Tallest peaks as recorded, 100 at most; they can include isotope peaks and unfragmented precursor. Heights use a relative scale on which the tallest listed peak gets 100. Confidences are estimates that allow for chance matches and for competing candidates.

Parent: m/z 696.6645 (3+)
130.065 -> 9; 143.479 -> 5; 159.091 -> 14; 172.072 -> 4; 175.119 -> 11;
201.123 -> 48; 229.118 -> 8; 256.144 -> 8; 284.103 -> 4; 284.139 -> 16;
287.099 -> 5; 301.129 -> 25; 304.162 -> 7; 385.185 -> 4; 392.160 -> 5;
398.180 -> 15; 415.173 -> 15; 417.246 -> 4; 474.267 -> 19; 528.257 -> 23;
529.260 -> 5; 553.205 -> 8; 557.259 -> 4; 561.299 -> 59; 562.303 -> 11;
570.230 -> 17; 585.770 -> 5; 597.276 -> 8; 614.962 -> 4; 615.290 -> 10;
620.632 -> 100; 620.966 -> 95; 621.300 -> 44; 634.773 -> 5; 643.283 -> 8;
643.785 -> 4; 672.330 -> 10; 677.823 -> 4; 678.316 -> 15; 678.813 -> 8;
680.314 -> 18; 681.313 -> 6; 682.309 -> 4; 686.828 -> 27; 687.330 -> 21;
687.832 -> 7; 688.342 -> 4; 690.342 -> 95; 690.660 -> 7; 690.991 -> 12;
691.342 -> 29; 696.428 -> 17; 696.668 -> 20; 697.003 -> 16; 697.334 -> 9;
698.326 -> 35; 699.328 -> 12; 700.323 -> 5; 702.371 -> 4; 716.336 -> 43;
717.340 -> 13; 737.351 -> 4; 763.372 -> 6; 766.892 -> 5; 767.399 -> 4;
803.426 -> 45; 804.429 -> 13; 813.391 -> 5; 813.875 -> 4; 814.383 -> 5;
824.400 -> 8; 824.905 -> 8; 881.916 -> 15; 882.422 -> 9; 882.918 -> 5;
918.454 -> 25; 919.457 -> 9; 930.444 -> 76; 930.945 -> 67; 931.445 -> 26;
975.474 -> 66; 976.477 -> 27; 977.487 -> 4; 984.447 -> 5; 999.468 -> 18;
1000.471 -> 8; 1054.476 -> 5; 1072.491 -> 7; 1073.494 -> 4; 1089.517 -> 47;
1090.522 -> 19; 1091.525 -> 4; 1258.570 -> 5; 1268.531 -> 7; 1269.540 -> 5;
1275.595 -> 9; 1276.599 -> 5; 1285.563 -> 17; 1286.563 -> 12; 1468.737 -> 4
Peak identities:
mz,ion
175.119,y1 +R
304.162,y2 +E
417.246,y3 +I
474.267,y4 +G
561.299,y5 +S
690.342,y6 +E
803.426,y7 +I
918.454,y8 +D
975.474,y9 +G
1089.517,y10 +N
1275.595,y11 +W
686.828,y12++ +P
737.351,y13++ +T
301.129,b2 +YH
415.173,b3 +N
528.257,b4 +I
615.290,b5 +S
716.336,b6 +T
813.391,b7 +P
999.468,b8 +W
557.259,b9++ +N
585.770,b10++ +G
1285.563,b11 +D
643.283,b11++
672.330,y6-H2O
1072.491,y10-NH3
1258.570,y11-NH3
677.823,y12-H2O++
678.316,y12-NH3++
597.276,b5-H2O
698.326,b6-H2O
1268.531,b11-NH3
634.773,b11-NH3++
688.342,a6
690.660,p-H2O+++
690.991,p-NH3+++
696.668,p+++
172.072,NG internal
201.123,IS internal
229.118,DI internal
256.144,PW-CO internal
284.139,PW internal
287.099,NGD internal
385.185,TPW internal
398.180,PWN internal
570.230,PWNGD internal
159.091,imm. W
529.260,b4 iso1
562.303,y5 iso1
643.785,b11++ iso1
678.813,y12-NH3++ iso1
687.330,y12++ iso1
687.832,y12++ iso2
691.342,y6 iso1
697.003,p+++ iso1
697.334,p+++ iso2
699.328,b6-H2O iso1
717.340,b6 iso1
804.429,y7 iso1
919.457,y8 iso1
976.477,y9 iso1
977.487,y9 iso2
1000.471,b8 iso1
1073.494,y10-NH3 iso1
1090.522,y10 iso1
1091.525,y10 iso2
1269.540,b11-NH3 iso1
1276.599,y11 iso1
1286.563,b11 iso1
Candidates, best first: {"YHNISTPWNGDIESGIER": "99%"}
PTMs: none | Elemental formula: C91H134N26O31 | Calculated mass: 2086.9708 Da | Error: +0.4 ppm | Order not fixed by the main ion series: Y1-H2

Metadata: Protease for the digest: trypsin. The instrument was Orbitrap Ascend.